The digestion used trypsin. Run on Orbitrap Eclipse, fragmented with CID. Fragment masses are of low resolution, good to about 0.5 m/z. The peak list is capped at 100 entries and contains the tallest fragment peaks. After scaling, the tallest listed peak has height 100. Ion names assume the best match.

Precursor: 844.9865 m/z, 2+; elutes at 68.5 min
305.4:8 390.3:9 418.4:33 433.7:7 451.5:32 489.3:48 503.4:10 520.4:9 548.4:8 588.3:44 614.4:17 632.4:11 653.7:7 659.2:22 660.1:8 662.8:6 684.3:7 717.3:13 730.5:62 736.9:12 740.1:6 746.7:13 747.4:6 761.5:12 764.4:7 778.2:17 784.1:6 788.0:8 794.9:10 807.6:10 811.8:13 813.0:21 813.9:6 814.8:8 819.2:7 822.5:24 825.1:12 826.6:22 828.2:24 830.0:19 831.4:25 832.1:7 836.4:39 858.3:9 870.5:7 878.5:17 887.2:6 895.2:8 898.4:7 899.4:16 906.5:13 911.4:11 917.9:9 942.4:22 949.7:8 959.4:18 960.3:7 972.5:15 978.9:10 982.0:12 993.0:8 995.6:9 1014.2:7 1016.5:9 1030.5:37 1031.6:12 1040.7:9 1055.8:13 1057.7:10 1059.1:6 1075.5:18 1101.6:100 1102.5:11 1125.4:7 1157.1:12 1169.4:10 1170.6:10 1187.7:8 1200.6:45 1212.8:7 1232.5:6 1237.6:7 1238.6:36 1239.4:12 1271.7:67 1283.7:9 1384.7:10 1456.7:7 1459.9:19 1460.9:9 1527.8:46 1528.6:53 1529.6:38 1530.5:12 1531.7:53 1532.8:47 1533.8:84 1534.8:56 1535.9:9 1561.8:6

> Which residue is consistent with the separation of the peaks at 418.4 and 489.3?
The spacing comes out at 70.9. That corresponds to alanine (A), residue mass 71.0.

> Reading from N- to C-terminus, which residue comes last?
It is lysine (K).

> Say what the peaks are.
y7	1101.6
y9	1271.7
b5	730.5
b2	489.3
y8	1200.6
b3	588.3
prec-H2O++	836.4
y6	1030.5
b9	1238.6
b1	418.4
y1	451.5
y4	831.4
y5-NH3	942.4
b8	1075.5
y5	959.4
y2	614.4
b7	972.5
y3	717.3
y6 13C	1031.6
b9 13C	1239.4
y7 13C	1102.5
a1	390.3
y5 13C	960.3

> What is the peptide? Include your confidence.
[TMTpro]-IAVAAQNCYK[TMTpro]
Est. probability: 99%
Other possibilities: n/a

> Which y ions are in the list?
y1, y2, y3, y4, y5, y6, y7, y8 and y9.

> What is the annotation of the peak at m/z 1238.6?
The ion at m/z 1238.6 is b9, corresponding to the first 9 residues (IAVAAQNCY), charge 1+.

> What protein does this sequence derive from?
Triosephosphate isomerase (Tpi1, P17751), residues 60 to 69.